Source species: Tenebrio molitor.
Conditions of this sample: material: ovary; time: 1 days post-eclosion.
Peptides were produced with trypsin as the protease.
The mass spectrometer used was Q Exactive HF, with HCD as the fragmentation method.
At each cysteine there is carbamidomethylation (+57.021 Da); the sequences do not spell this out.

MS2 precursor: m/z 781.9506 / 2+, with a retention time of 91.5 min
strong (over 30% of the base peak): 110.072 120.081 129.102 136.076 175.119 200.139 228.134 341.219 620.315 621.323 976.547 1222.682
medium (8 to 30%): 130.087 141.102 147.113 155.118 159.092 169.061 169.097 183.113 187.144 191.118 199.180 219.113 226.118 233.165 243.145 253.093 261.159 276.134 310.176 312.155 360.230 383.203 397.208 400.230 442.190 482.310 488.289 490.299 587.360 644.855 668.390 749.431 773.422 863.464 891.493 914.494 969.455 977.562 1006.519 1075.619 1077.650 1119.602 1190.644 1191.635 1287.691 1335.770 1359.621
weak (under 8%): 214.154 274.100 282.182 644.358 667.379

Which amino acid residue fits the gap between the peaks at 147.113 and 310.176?
A residue mass of 163.063, that of tyrosine (Y), matches the observed gap of 163.063.

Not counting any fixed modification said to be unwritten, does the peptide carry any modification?
Nope.

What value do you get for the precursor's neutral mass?
1561.887 Da, obtained as 2 × (m/z − 1.00728).

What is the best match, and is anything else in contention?
NILFVINKPDVYK, 0.99

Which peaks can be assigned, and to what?
120.081 F immonium, 129.102 y1-H2O, 130.087 y1-NH3, 136.076 Y immonium, 147.113 y1, 200.139 a2, 228.134 b2, 233.165 LF-CO internal, 243.145 NK internal, 261.159 LF internal, 310.176 y2, 312.155 PDV internal, 341.219 b3, 360.230 LFV internal, 488.289 b4, 587.360 b5, 621.323 y5, 668.390 y11++, 863.464 y7, 976.547 y8, 1075.619 y9, 1222.682 y10, 1335.770 y11
Likely also present: AFGVHDQSHSFQFHHDQFWYGYPQR/4 at m/z 781.10, with 175.119 y1, 219.113 b2, 276.134 b3, 400.230 y3, 620.315 y5, 969.455 y7, 1359.621 y10